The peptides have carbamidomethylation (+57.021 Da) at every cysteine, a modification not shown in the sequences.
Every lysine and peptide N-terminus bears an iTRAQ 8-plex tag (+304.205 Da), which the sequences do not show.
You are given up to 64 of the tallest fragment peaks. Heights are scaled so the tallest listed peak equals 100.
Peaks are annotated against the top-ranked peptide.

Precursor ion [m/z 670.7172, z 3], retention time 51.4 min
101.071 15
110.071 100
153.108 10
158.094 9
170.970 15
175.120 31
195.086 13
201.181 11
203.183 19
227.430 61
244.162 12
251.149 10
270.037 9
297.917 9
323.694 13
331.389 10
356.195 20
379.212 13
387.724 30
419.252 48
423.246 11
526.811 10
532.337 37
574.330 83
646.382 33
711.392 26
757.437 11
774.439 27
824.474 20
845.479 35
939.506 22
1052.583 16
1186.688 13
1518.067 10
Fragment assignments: 175.120 y(1), 574.330 y(6), 711.392 y(7), 356.195 y(7)^2, 824.474 y(8), 939.506 y(9), 1052.583 y(10), 419.252 b(1), 532.337 b(2), 646.382 b(3), 774.439 b(4), 845.479 b(5), 1186.688 b(8), 158.094 y(1)-NH3, 195.086 HG internal, 251.149 LH internal, 101.071 Q immonium, 110.071 H immonium
Likeliest peptide: NLNQALLDLHGLASAR, 0.99
Mods: only the fixed ones
Error: -1.3 ppm
Explained intensity: 69%
Neutral mass: 2009.130 Da
Order not shown by the fragments: G11-A15

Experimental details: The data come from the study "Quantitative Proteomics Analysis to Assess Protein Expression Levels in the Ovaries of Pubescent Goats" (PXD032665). In terms of species, the sample is from Capra hircus. Sample conditions: strain: Anhui white goat; material: ovary; itraq mix: prepubertal and pubertal ovaries. The peptides come from proteins digested with trypsin. Data were collected on Q Exactive HF.